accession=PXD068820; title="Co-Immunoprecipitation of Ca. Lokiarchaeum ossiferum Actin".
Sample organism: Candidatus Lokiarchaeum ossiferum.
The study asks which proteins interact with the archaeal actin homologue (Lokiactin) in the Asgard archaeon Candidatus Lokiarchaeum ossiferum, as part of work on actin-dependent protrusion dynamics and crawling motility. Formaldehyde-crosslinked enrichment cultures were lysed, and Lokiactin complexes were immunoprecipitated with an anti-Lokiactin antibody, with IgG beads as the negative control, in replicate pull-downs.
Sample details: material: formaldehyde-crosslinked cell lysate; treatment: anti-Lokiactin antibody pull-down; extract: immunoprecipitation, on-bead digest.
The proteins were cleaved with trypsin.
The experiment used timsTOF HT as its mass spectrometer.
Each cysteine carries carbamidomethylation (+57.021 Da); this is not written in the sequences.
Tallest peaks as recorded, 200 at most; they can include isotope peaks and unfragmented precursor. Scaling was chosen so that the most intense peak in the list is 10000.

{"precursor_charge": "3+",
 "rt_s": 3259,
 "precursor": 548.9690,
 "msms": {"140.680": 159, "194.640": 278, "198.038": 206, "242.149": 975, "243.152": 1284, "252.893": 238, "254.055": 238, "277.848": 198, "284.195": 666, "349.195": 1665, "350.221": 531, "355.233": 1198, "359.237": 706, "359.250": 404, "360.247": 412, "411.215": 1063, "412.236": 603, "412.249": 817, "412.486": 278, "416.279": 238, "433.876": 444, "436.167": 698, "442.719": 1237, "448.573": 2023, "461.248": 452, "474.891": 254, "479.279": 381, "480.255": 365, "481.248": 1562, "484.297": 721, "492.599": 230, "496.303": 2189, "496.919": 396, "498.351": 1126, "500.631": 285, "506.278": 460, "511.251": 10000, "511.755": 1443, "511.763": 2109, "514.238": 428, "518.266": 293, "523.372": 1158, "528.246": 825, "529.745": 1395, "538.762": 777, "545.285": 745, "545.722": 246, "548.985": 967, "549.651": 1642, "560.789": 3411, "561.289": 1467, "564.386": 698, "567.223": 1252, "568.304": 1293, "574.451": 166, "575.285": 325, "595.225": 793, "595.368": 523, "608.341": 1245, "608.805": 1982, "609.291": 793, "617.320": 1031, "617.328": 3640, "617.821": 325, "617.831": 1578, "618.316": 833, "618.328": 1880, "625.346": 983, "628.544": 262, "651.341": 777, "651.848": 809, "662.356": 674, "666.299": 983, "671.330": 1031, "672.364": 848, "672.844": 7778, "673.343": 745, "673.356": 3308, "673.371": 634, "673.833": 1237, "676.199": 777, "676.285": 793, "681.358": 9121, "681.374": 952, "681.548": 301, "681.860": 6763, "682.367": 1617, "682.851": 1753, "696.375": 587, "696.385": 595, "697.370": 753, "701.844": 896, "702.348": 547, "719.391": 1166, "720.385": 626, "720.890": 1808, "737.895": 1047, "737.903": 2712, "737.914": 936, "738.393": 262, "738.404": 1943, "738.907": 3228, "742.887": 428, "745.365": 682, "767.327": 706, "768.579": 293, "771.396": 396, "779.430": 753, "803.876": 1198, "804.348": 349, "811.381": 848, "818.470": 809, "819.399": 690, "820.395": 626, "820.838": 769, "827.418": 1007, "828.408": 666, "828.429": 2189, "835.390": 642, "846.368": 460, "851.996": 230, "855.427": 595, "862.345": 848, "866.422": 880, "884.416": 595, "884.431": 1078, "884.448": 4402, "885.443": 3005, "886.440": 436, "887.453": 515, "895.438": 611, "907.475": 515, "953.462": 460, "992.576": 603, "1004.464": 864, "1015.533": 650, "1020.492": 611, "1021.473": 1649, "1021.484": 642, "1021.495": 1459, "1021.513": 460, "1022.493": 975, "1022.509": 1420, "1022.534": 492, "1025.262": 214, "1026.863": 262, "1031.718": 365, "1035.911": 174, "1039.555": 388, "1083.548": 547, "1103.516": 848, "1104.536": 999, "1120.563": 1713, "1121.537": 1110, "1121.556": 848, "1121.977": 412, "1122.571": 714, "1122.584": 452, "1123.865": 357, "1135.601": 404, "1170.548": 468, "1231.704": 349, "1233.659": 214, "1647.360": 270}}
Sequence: GLIQIVHGMAEHALR (firm)
Monoisotopic mass: 1643.8930 Da
Mass error: -4.7 ppm
Intensity explained: 49%
Backbone bonds with an ion: 11 of 14
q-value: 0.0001
Protein match: Serine aminopeptidase S33 domain-containing protein (NEF87_003948, A0ABY6HVW9)
Location: 29-43
Measured neutral mass: 1643.885 Da
Residues whose order the peaks leave open: G1-L2, A13-R15
Fragment assignments:
- 359.237: y3
- 496.303: y4
- 625.346: y5
- 696.375: y6
- 827.418: y7
- 884.448: y8
- 442.719: y8^2
- 1021.495: y9
- 511.251: y9^2
- 1120.563: y10
- 560.789: y10^2
- 1233.659: y11
- 617.328: y11^2
- 681.358: y12^2
- 737.903: y13^2
- 284.195: b3
- 412.249: b4
- 818.470: b8
- 479.279: y4-17
- 866.422: y8-18
- 1004.464: y9-17
- 1103.516: y10-17
- 608.805: y11-17^2
- 672.364: y12-18^2
- 672.844: y12-17^2
- 242.149: int IQ
- 355.233: int LIQ
- 511.755: y9^2 13C
- 561.289: y10^2 13C
- 617.831: y11^2 13C
- 618.328: y11^2 13C2
- 673.343: y12-17^2 13C
- 681.860: y12^2 13C
- 682.367: y12^2 13C2
- 738.404: y13^2 13C
- 738.907: y13^2 13C2
- 885.443: y8 13C
- 886.440: y8 13C2
- 1022.493: y9 13C